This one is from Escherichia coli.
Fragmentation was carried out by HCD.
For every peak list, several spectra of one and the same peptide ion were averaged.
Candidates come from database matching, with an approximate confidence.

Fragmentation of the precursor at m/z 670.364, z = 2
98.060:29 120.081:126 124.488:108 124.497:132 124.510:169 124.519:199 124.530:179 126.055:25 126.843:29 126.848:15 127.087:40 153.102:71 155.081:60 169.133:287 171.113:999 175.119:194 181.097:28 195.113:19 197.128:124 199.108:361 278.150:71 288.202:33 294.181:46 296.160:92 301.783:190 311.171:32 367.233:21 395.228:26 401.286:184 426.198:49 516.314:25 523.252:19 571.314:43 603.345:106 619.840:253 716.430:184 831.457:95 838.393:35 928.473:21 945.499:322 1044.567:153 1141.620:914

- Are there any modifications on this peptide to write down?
  The answer is no.

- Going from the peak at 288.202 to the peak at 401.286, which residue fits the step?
  gap=113.084; residue=leucine or isoleucine (L/I); residue mass=113.084

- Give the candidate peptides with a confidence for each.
  TPPVNDLSDIIR [very strong]

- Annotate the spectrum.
  169.133 (int PV-CO) | 171.113 (a(2)) | 175.119 (y(1)) | 181.097 (b(2)-H2O) | 195.113 (int PP) | 197.128 (int PV) | 199.108 (b(2)) | 278.150 (b(3)-H2O) | 288.202 (y(2)) | 294.181 (int PPV) | 296.160 (b(3)) | 311.171 (int PVN) | 367.233 (a(4)) | 395.228 (b(4)) | 401.286 (y(3)) | 426.198 (int PVND) | 516.314 (y(4)) | 523.252 (int PPVND) | 571.314 (y(10)^2) | 603.345 (y(5)) | 619.840 (y(11)^2) | 716.430 (y(6)) | 831.457 (y(7)) | 928.473 (y(8)-NH3) | 945.499 (y(8)) | 1044.567 (y(9)) | 1141.620 (y(10))